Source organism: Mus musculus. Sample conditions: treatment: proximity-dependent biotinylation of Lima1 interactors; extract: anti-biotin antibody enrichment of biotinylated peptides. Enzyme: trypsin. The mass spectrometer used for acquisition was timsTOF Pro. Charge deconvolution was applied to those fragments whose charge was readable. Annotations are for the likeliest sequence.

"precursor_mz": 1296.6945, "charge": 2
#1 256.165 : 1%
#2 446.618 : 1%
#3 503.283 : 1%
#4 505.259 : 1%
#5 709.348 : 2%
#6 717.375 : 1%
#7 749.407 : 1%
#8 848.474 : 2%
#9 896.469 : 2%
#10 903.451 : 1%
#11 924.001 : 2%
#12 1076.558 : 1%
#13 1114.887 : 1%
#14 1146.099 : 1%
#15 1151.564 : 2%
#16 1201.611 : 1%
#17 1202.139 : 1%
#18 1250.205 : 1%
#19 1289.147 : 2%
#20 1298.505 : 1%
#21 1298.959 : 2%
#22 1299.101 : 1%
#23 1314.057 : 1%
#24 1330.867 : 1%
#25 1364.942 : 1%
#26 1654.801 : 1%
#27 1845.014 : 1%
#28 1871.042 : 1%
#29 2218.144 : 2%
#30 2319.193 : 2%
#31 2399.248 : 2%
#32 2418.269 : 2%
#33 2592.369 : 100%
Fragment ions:
503.283: y4
717.375: y6
749.407: b6
848.474: b7
903.451: y7
1201.611: y10
2592.369: precursor
Call: LHVNWVVSELTLGQIWDVDLQK (confidence 0.90)
Explained intensity: 73%
Bond coverage: 6 of 21
Protein match: Cytoplasmic dynein 1 heavy chain 1 (Dync1h1, Q9JHU4)
Position in protein: 1418-1439